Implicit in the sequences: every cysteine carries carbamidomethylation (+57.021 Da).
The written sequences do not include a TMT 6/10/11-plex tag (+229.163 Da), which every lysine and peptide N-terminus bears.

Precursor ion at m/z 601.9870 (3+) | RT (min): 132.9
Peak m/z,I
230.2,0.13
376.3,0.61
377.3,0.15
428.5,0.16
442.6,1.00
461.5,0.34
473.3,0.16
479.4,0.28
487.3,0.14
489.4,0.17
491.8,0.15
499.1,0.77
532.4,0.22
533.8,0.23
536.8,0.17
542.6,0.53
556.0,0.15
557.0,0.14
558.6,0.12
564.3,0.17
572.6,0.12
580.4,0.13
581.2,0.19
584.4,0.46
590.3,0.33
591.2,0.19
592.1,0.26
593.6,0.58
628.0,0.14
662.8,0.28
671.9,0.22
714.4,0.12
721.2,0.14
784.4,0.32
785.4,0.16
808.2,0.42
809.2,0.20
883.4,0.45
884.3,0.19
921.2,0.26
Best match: VLLDNVLSEEQCR (99%)
Elemental formula: C73[13C]4H131N20[15N]O26S
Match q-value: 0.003
Order not fixed by the main ion series: V1-N5, E10-R13
Marked peaks:
  442.6 b6 2+
  461.5 y7 2+
  499.1 b7 2+
  542.6 b8 2+
  558.6 y9-H2O 2+
  592.1 y4
  721.2 y5
  784.4 b5
  785.4 b5 isotope
  808.2 y6
  809.2 y6 isotope
  883.4 b6
  884.3 b6 isotope
  921.2 y7

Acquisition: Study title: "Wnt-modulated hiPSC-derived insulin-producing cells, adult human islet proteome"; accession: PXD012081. The sample was taken from Homo sapiens. The sample: run type: fraction series; material: hiPSC-derived pancreatic endocrine cells and adult pancreatic islets (mixed in TMT pool); extract: basic pH reversed-phase peptide fraction. Proteins were digested with trypsin. Instrument: Orbitrap Fusion (fragmentation by CID). Fragment tolerance: 0.5 m/z.